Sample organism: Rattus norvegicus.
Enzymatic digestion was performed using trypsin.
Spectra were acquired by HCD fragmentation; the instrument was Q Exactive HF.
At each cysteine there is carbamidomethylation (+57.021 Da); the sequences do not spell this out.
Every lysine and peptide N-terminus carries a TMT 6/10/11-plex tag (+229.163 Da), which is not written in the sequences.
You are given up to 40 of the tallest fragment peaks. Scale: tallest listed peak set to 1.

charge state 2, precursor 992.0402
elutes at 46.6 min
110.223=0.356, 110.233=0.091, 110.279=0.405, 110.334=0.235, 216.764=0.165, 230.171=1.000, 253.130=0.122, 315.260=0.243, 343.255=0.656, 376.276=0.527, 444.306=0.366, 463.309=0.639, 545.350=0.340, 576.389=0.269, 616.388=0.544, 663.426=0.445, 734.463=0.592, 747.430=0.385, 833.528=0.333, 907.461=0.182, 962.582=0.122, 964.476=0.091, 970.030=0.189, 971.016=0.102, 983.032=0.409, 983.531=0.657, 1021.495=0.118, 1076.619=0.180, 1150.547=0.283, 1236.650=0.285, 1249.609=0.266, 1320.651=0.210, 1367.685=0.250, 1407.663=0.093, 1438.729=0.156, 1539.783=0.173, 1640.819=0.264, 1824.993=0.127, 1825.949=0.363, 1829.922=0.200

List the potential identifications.
* LTTAMCNEVASLSK: 99%

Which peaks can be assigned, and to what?
  376.276 y(1) +K
  463.309 y(2) +S
  576.389 y(3) +L
  663.426 y(4) +S
  734.463 y(5) +A
  833.528 y(6) +V
  962.582 y(7) +E
  1076.619 y(8) +N
  1236.650 y(9) +C
  1367.685 y(10) +M
  1438.729 y(11) +A
  1539.783 y(12) +T
  1640.819 y(13) +T
  343.255 b(1) +L
  444.306 b(2) +T
  545.350 b(3) +T
  616.388 b(4) +A
  747.430 b(5) +M
  907.461 b(6) +C
  1021.495 b(7) +N
  1150.547 b(8) +E
  1249.609 b(9) +V
  1320.651 b(10) +A
  315.260 a(1)
  983.032 precursor-H2O++
  983.531 precursor-NH3++
  230.171 cleaved tag

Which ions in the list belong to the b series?
b1, b2, b3, b4, b5, b6, b7, b8, b9 and b10.

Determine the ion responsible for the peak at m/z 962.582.
m/z 962.582 is assigned as y(7), that is, the last 7 residues (EVASLSK), charge 1+.

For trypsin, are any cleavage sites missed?
Zero.